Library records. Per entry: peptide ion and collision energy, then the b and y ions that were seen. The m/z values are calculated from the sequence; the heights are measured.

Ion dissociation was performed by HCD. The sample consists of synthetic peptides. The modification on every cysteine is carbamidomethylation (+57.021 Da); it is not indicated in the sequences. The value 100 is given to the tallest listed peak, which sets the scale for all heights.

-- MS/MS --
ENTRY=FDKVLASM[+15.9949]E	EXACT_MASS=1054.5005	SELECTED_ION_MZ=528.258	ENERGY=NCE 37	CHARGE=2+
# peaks
148.060,76 y1
263.103,33 b2
295.096,100 y2
337.697,3 b6(2+)
381.213,3 b7(2+)
382.128,47 y3
391.198,41 b3
397.210,2 y7(2+)
453.165,14 y4
490.266,93 b4
566.249,10 y5
603.350,39 b5
665.317,2 y6
674.387,32 b6
761.419,21 b7
793.412,13 y7
908.439,9 y8
908.455,9 b8

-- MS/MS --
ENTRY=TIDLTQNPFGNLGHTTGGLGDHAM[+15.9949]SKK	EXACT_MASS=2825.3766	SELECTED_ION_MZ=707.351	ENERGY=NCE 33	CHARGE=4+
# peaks
147.113,11 y1
215.139,58 b2
275.208,4 y2
330.166,100 b3
359.189,7 y6(2+)
362.240,5 y3
416.703,1 y7(2+)
440.219,9 y13(3+)
443.250,8 b4
445.213,3 y8(2+)
485.905,1 y14(3+)
504.912,2 y15(3+)
509.275,5 y4
530.266,2 y10(2+)
544.298,5 b5
558.777,3 y11(2+)
580.312,7 y5
599.628,2 y18(3+)
609.301,4 y12(2+)
648.651,4 y19(3+)
659.825,6 y13(2+)
681.002,34 y20(3+)
717.371,17 y6
719.016,8 y21(3+)
728.354,7 y14(2+)
756.865,12 y15(2+)
786.399,3 b7
795.385,3 y23(3+)
813.407,6 y16(2+)
832.398,3 y7
870.428,4 y17(2+)
871.422,4 y25(3+)
889.420,7 y8
898.939,21 y18(2+)
972.473,11 y19(2+)
1021.000,49 y20(2+)
1078.021,12 y21(2+)
1116.547,6 y11
1192.574,2 y23(2+)
1217.594,4 y12
1318.642,3 y13

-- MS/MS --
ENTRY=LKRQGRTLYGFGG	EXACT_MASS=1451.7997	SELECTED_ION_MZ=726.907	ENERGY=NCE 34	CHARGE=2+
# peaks
133.061,30 y2
242.186,18 b2
280.129,53 y3
337.151,21 y4
370.238,16 b6(2+)
398.287,45 b3
420.762,17 b7(2+)
500.214,16 y5
526.346,15 b4
558.835,35 b9(2+)
587.346,25 b10(2+)
606.318,76 y11(2+)
660.880,26 b11(2+)
670.365,26 y12(2+)
689.391,21 b12(2+)
927.468,56 y9
1055.527,100 y10

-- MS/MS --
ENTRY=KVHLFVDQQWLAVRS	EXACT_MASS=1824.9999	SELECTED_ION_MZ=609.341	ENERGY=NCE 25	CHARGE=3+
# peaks
106.050,3 y1
228.171,3 b2
262.151,11 y2
273.174,4 y5(2+)
313.195,2 b5(2+)
361.219,18 y3
362.729,4 b6(2+)
365.230,9 b3
366.214,11 y6(2+)
420.242,16 b7(2+)
430.243,4 y7(2+)
432.257,80 y4
478.314,11 b4
484.272,27 b8(2+)
494.272,5 y8(2+)
545.341,100 y5
548.301,55 b9(2+)
551.786,1 y9(2+)
601.320,5 y10(2+)
625.382,11 b5
641.341,42 b10(2+)
674.854,3 y11(2+)
697.883,19 b11(2+)
724.450,12 b6
731.420,75 y6
733.401,6 b12(2+)
782.935,2 b13(2+)
799.926,3 y13(2+)
839.477,13 b7
859.478,17 y7
967.536,12 b8
987.537,2 y8
1095.595,16 b9
1102.564,2 y9
1281.674,1 b10

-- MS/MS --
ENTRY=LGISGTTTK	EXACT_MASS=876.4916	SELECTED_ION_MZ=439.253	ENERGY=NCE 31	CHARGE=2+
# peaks
147.113,7 y1
171.113,20 b2
248.160,7 y2
284.197,3 b3
349.208,7 y3
354.200,6 y7(2+)
371.229,2 b4
450.256,4 y4
507.277,24 y5
594.309,100 y6
707.393,27 y7
764.415,83 y8